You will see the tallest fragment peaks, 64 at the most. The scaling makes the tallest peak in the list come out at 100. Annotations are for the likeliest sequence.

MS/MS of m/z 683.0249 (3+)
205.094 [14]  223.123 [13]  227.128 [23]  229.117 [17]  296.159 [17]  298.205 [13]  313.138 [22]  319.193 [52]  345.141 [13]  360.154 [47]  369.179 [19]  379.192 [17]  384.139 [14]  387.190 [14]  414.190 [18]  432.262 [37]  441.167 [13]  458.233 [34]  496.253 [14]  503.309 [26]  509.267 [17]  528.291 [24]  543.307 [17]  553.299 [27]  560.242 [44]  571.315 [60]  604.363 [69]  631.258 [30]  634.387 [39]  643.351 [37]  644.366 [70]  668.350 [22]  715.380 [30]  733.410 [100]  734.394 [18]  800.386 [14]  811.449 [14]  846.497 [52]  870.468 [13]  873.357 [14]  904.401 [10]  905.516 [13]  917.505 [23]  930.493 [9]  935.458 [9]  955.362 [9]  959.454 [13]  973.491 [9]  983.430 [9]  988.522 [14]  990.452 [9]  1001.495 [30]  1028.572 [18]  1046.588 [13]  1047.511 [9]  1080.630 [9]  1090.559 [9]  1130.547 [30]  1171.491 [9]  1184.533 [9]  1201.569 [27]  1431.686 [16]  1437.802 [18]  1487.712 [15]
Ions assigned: 319.19 -> y3, 503.31 -> y5, 604.36 -> y6, 733.41 -> y7, 846.50 -> y8, 1046.59 -> y10, 458.23 -> b4, 571.32 -> b5, 668.35 -> b6, 1001.50 -> b9, 1130.55 -> b10, 1201.57 -> b11, 1028.57 -> y10-H2O, 553.30 -> b5-H2O, 1184.53 -> b11-NH3, 345.14 -> int(TQD), 360.15 -> int(PFD)
Proposed peptide: LTQDLPFDAEALETALATK
Probability: 0.99
Theoretical neutral mass: 2046.0521 Da
Cleavages seen: 10 of 18
Measured neutral mass: 2046.053 Da
Stretches of unproven order: L1-D4, F7-A9, A15-L16, A17-K19

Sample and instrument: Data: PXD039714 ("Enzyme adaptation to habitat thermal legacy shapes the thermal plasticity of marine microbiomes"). Recorded for this sample: organism: marine sediment microbial community; material: marine sediment proteome. Proteolytic enzyme: trypsin. For these measurements the instrument was TripleTOF 5600.